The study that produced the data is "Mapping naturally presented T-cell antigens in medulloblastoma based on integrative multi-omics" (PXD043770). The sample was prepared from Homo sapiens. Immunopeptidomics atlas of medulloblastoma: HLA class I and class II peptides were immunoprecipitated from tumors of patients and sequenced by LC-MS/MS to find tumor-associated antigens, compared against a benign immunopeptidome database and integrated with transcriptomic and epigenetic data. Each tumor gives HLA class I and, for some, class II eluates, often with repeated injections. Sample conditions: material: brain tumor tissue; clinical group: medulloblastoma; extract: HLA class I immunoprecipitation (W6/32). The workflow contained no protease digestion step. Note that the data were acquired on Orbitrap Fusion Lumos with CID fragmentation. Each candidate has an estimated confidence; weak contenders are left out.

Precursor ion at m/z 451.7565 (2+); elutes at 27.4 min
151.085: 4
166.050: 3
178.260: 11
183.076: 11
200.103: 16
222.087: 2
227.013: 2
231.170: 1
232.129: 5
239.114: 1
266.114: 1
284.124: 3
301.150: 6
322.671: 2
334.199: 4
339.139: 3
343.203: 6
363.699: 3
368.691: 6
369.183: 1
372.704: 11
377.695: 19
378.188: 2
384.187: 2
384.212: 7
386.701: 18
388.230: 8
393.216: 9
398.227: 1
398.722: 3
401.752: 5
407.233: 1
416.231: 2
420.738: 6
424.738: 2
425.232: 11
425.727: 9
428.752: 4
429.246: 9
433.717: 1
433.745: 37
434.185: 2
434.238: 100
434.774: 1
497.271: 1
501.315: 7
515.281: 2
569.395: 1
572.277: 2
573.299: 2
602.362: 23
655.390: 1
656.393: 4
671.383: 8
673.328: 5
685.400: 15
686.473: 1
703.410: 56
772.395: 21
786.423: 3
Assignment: AQTTLRNV
Confidence in the match: 99%
Mods: none
Formula: C37H67N13O13
Matched intensity: 36%
Backbone bonds with an ion: 6 of 7
Observed mass: 901.498 Da
Fragment assignments: 232.129: y(2), 388.230: y(3), 501.315: y(4), 602.362: y(5), 703.410: y(6), 200.103: b(2), 301.150: b(3), 515.281: b(5), 671.383: b(6), 393.216: b(7)++, 685.400: y(6)-H2O, 343.203: y(6)-H2O++, 407.233: y(7)-H2O++, 183.076: b(2)-NH3, 284.124: b(3)-NH3, 384.187: b(4)-H2O, 497.271: b(5)-H2O, 384.212: b(7)-H2O++